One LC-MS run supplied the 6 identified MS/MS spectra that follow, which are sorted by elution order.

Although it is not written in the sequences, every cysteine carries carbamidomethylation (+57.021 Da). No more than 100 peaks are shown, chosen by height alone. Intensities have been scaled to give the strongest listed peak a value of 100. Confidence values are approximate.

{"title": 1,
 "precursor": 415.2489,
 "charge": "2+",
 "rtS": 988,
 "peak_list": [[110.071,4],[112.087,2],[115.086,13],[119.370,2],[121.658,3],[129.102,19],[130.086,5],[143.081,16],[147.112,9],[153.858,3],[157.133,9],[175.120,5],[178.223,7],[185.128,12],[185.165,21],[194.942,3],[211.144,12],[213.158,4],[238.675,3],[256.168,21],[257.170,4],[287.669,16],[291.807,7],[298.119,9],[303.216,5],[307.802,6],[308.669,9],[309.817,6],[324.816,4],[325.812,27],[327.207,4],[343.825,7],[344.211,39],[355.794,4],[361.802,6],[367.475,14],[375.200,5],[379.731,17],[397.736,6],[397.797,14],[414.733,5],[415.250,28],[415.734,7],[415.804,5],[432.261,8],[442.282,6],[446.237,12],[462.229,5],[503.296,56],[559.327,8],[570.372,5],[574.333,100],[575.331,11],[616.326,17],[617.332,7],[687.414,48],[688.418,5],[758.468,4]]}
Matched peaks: 147.112 is y1; 303.216 is y2; 432.261 is y3; 503.296 is y4; 574.333 is y5; 287.669 is y5(2+); 687.414 is y6; 344.211 is y6(2+); 758.468 is y7; 379.731 is y7(2+); 143.081 is b2; 256.168 is b3; 327.207 is b4; 129.102 is y1-H2O; 130.086 is y1-NH3; 115.086 is a2; 415.250 is parent(2+); 157.133 is int AL-CO; 185.128 is int AL; 112.087 is immonium R-NH3; 257.170 is b3 13C; 575.331 is y5 13C; 688.418 is y6 13C
Leading candidate: AALAAERK (confident, 99%)

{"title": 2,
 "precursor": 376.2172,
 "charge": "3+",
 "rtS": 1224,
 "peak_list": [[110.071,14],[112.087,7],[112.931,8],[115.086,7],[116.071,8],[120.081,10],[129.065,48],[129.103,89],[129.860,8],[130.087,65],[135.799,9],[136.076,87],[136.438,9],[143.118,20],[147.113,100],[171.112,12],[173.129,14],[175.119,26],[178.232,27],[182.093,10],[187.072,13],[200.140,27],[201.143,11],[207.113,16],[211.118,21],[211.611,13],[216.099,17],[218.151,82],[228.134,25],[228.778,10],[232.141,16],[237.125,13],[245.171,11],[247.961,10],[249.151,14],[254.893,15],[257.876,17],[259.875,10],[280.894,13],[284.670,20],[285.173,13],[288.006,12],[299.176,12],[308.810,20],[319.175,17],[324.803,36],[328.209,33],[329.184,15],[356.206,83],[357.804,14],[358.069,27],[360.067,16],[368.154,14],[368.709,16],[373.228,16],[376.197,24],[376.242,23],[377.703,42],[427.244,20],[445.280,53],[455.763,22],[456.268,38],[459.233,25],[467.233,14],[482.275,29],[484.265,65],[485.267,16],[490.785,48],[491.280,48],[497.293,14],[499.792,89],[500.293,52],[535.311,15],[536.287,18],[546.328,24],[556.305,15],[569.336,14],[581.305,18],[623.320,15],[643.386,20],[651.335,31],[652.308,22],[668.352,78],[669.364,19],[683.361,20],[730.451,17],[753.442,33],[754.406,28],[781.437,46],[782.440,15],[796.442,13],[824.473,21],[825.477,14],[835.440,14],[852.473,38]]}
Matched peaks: 147.113 is y1; 218.151 is y2; 445.280 is y4; 546.328 is y5; 643.386 is y6; 499.792 is y9(2+); 535.311 is y10(2+); 129.065 is b2; 356.206 is b4; 484.265 is b5; 129.103 is y1-H2O; 130.087 is y1-NH3; 200.140 is y2-H2O; 754.406 is y7-NH3; 455.763 is y8-NH3(2+); 490.785 is y9-H2O(2+); 491.280 is y9-NH3(2+); 182.093 is b3-H2O; 467.233 is b5-NH3; 328.209 is a4; 456.268 is a5; 329.184 is int TNL; 427.244 is int AARQ; 112.087 is immonium R-NH3; 485.267 is b5 13C; 500.293 is y9(2+) 13C
Leading candidate: GAARQPTNLAK (confident, 99%)

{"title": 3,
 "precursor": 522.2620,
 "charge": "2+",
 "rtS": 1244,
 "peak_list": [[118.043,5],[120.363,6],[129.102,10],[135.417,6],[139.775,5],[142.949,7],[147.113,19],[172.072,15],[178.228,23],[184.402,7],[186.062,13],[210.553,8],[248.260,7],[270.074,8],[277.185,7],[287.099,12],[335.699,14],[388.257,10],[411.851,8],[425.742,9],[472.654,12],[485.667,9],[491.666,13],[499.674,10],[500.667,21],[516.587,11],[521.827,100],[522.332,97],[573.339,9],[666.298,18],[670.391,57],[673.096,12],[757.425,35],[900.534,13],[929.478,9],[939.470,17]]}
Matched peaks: 147.113 is y1; 388.257 is y3; 573.339 is y5; 670.391 is y6; 335.699 is y6(2+); 757.425 is y7; 929.478 is y9; 172.072 is b2; 287.099 is b3; 129.102 is y1-H2O; 270.074 is b3-NH3
Leading candidate: NGDSPGQLQK (confident, 99%)

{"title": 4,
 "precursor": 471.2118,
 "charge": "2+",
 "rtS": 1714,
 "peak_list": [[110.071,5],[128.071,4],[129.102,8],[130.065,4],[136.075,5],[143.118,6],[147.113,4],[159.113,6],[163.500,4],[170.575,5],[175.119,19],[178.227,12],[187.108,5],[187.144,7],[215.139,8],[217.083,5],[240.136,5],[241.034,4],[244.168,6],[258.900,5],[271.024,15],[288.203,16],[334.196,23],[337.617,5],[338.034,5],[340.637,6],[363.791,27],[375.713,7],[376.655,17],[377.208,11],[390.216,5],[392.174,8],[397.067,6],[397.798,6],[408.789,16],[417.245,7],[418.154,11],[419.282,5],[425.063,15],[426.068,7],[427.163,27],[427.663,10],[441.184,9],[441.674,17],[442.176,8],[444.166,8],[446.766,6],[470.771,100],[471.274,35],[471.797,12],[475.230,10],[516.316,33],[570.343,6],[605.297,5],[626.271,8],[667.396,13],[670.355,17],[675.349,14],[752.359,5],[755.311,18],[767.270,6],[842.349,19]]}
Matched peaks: 175.119 is y1; 392.174 is y3; 626.271 is y5; 755.311 is y6; 842.349 is y7; 187.108 is b2; 159.113 is a2
Leading candidate: VSESFGCR (probable, 90%)

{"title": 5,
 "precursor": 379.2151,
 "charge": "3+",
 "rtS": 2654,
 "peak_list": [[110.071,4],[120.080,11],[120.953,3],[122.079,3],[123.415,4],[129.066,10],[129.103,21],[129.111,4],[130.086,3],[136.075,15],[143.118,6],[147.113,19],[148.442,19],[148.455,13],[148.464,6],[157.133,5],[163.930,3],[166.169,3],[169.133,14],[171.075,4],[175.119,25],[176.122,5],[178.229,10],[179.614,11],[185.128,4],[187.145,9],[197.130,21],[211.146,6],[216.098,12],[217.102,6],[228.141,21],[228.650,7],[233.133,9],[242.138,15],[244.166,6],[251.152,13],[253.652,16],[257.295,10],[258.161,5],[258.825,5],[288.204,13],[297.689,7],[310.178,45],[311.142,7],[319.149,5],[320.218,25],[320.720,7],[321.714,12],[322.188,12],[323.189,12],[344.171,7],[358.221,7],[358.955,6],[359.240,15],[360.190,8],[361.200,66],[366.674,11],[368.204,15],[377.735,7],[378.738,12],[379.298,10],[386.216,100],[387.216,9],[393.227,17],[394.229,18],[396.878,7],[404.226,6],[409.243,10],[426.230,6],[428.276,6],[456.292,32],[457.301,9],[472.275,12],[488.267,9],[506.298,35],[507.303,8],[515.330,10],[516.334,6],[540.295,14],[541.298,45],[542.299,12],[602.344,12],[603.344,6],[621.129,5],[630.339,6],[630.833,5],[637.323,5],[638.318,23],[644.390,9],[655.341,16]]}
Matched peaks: 147.113 is y1; 310.178 is y2; 409.243 is y3; 506.298 is y4; 253.652 is y4(2+); 386.216 is b4; 242.138 is b5(2+); 630.339 is b6; 129.103 is y1-H2O; 130.086 is y1-NH3; 368.204 is b4-H2O; 233.133 is b5-H2O(2+); 358.221 is a4; 602.344 is a6; 360.190 is int PVY; 120.080 is immonium F; 136.075 is immonium Y; 387.216 is b4 13C; 507.303 is y4 13C; 603.344 is a6 13C
Leading candidate: ARASPFPVYK (confident, 99%)

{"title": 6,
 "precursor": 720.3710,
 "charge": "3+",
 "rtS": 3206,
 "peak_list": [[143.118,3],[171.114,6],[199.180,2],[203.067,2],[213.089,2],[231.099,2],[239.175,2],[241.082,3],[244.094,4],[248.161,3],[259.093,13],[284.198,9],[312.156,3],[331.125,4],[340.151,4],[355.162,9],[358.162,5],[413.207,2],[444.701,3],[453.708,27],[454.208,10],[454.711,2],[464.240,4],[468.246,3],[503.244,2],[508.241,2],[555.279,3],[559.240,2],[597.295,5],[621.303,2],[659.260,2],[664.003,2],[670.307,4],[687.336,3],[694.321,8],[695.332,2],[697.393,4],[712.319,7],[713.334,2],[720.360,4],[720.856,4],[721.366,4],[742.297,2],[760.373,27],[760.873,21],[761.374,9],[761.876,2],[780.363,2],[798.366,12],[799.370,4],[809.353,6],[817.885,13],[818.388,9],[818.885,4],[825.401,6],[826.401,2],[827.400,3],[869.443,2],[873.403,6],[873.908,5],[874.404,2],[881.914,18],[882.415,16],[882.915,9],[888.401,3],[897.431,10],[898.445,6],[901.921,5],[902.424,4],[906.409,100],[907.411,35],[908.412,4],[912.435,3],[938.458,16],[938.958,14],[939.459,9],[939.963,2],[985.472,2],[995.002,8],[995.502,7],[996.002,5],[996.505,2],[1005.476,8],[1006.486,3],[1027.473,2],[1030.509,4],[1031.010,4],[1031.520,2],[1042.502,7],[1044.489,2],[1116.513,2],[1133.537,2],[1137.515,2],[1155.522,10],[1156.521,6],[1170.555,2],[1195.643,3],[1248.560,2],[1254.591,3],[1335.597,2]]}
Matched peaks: 760.373 is y11(2+); 817.885 is y12(2+); 881.914 is y13(2+); 938.458 is y14(2+); 995.002 is y15(2+); 1030.509 is y16(2+); 171.114 is b2; 284.198 is b3; 873.403 is y13-NH3(2+); 143.118 is a2; 760.873 is y11(2+) 13C; 761.374 is y11(2+) 13C2; 761.876 is y11(2+) 13C3; 818.388 is y12(2+) 13C; 818.885 is y12(2+) 13C2; 873.908 is y13-NH3(2+) 13C; 874.404 is y13-NH3(2+) 13C2; 882.415 is y13(2+) 13C; 882.915 is y13(2+) 13C2; 938.958 is y14(2+) 13C; 939.459 is y14(2+) 13C2; 939.963 is y14(2+) 13C3; 995.502 is y15(2+) 13C; 996.002 is y15(2+) 13C2; 996.505 is y15(2+) 13C3; 1031.010 is y16(2+) 13C; 1031.520 is y16(2+) 13C2
Leading candidate: VALLQDPEFYEHRKEER (confident, 99%)
Likely interfering peptide: EEVPAADLSDQVPDTESETK [z=3] - 248.161 is y2; 259.093 is b2; 358.162 is b3; 464.240 is y4; 597.295 is b6; 712.319 is b7; 809.353 is y7; 825.401 is b8; 906.409 is y8; 912.435 is b9; 1005.476 is y9; 1133.537 is y10; 1155.522 is b11; 1248.560 is y11; 1254.591 is b12; 1335.597 is y12

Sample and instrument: Species sampled: Mus musculus. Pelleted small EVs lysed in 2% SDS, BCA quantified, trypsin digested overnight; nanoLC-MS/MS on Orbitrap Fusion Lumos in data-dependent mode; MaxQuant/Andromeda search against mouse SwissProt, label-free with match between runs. The sample: strain: MIN6; material: small extracellular vesicles from beta cells; treatment: pro-inflammatory cytokines. Proteins were digested with trypsin. MS2 spectra: HCD, acquired on Orbitrap Fusion Lumos.